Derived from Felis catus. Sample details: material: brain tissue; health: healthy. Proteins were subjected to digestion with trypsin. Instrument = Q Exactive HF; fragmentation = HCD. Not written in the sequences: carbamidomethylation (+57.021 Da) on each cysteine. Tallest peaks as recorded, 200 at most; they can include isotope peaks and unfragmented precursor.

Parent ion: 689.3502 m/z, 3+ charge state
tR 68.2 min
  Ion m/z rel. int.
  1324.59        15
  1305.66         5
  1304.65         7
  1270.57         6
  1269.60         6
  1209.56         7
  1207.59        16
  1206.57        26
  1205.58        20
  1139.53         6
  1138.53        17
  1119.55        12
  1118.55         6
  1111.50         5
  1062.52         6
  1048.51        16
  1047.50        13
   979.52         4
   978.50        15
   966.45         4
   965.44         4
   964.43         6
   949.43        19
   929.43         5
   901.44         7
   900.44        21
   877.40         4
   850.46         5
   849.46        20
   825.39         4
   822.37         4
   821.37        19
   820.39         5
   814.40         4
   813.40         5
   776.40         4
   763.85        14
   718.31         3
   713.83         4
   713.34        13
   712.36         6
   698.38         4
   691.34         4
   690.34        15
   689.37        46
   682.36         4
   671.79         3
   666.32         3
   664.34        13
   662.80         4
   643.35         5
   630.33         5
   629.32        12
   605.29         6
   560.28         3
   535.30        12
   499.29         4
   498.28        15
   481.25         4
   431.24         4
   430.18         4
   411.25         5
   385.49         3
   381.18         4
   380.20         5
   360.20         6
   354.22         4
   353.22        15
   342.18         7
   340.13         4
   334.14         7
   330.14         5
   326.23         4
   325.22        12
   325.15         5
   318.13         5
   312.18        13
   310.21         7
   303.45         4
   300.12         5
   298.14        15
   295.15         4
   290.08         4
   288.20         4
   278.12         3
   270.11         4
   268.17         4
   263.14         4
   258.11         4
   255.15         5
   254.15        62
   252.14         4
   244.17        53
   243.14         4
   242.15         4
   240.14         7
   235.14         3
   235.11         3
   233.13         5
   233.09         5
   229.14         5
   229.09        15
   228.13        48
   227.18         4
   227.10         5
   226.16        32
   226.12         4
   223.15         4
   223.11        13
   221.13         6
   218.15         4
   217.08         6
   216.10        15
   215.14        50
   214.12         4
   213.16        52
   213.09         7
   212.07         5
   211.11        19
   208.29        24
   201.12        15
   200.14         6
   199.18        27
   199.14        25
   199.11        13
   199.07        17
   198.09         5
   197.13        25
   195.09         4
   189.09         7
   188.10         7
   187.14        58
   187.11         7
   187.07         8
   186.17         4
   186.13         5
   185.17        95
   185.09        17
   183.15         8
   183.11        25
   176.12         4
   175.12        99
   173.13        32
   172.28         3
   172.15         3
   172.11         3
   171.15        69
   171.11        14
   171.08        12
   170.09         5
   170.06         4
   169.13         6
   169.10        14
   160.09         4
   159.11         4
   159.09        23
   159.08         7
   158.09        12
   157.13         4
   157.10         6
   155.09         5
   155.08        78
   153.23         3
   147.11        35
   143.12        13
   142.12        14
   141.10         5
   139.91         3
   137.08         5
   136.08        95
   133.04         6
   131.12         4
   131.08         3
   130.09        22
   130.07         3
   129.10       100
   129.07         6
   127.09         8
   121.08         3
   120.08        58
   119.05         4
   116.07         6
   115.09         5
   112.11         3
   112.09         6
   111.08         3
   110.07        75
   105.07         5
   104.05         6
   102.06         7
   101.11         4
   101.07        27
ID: LVLTLTTDACEGKENFVR
Probability: 99%
Precursor mass error: -10.9 ppm; Explained intensity: 20%; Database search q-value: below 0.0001; Order not fixed by the main ion series: L1-V2, L3-T4, G12-K13, N15-V17
Annotation:
175.12,y(1)+
185.17,a(2)+
120.08,imm(F)
213.16,b(2)+
849.46,y(7)+
1138.53,y(9)+
1324.59,y(11)+
978.50,y(8)+
763.85,y(13)++
664.34,y(5)+
535.30,y(4)+
158.09,y(1)-NH3+
102.06,imm(E)
1209.56,y(10)+
133.04,imm(C(cam))
1139.53,y(9)+ 13C
605.29,y(10)++
112.09,imm(R-NH3)
318.13,internal TTD
820.39,y(14)++
850.46,y(7)+ 13C
300.12,internal TTD-H2O
662.80,y(11)++
101.11,imm(K)
176.12,y(1)+ 13C
186.17,a(2)+ 13C
121.08,imm(F) 13C
Probably co-isolated: LNNTPGVVSAFSTM[+15.9949]MSVHR (3+, m/z 688.67): b(2)+ 228.13, y(2)+ 312.18, b(3)+ 342.18, y(3)+ 411.25, y(4)+ 498.28, y(5)+ 629.32, y(7)+ 877.40, y(8)+ 964.43, y(9)+ 1111.50